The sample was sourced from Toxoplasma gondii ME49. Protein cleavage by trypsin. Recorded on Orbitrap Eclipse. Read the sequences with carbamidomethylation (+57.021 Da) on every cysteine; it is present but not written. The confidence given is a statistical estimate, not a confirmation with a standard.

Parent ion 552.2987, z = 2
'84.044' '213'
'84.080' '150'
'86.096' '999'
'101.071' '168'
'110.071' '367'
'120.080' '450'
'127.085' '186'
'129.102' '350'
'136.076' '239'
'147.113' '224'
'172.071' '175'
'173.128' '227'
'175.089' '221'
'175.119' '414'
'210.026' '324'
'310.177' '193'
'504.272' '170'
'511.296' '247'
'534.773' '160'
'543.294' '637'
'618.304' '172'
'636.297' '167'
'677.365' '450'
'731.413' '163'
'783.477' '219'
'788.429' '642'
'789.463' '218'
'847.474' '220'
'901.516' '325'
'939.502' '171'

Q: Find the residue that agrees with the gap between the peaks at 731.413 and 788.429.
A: They sit 57.016 apart, and that matches glycine (G) (residue mass 57.021).

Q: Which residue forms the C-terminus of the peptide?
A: R, arginine.

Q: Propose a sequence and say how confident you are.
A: AMIGNITEVR
How sure: very high, 99%

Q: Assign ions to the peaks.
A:
84.044 imm E-H2O
86.096 imm L/I
172.071 int(GN)
175.089 a2
175.119 y1
504.272 y4
543.294 precursor-H2O++
731.413 y6
788.429 y7
901.516 y8

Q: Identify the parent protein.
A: guanylate cyclase (TGME49_254370, S8GT16), residues 4105 to 4114.

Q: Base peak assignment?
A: m/z 86.096 is imm L/I: the immonium ion of leucine or isoleucine.